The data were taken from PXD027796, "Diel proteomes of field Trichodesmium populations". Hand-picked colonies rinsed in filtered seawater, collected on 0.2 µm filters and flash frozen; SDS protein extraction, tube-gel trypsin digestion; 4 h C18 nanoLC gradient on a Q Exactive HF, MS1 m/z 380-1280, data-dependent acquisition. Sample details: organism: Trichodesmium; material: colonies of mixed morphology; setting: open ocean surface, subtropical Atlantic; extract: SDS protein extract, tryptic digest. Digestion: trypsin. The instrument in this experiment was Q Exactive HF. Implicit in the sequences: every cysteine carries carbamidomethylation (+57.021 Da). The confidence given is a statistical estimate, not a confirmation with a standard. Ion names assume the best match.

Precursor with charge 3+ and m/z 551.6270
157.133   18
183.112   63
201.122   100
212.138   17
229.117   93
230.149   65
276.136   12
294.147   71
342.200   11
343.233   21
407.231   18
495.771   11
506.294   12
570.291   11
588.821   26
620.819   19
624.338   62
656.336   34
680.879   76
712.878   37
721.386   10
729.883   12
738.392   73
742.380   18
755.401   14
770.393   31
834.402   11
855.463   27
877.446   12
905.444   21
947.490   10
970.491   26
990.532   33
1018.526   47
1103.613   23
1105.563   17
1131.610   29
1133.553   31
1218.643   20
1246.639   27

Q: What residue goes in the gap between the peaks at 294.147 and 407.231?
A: Here the gap is 113.084, a match for leucine or isoleucine (L/I) with its residue mass of 113.084.

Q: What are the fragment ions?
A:
mz,ion
294.147,y2 +M[+15.9949]K
407.231,y3 +L
570.291,y4 +Y
620.819,y10++
656.336,y11++ +A
712.878,y12++ +L
770.393,y13++ +D
229.117,b2 +LD
342.200,b3 +L
755.401,b7
1246.639,b11
230.149,y2-CH4SO
276.136,y2-H2O
343.233,y3-CH4SO
506.294,y4-CH4SO
721.386,y6-CH4SO
588.821,y10-CH4SO++
624.338,y11-CH4SO++
680.879,y12-CH4SO++
738.392,y13-CH4SO++
201.122,a2
1218.643,a11

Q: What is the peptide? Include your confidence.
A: LDLAGRELTNYLM[+15.9949]K
Estimated probability: 99%

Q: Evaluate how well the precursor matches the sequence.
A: -0.7 ppm, based on a calculated m/z of 551.6274.

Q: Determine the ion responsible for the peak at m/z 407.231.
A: m/z 407.231 corresponds to y3, i.e. the last 3 residues (LMK), charge 1+.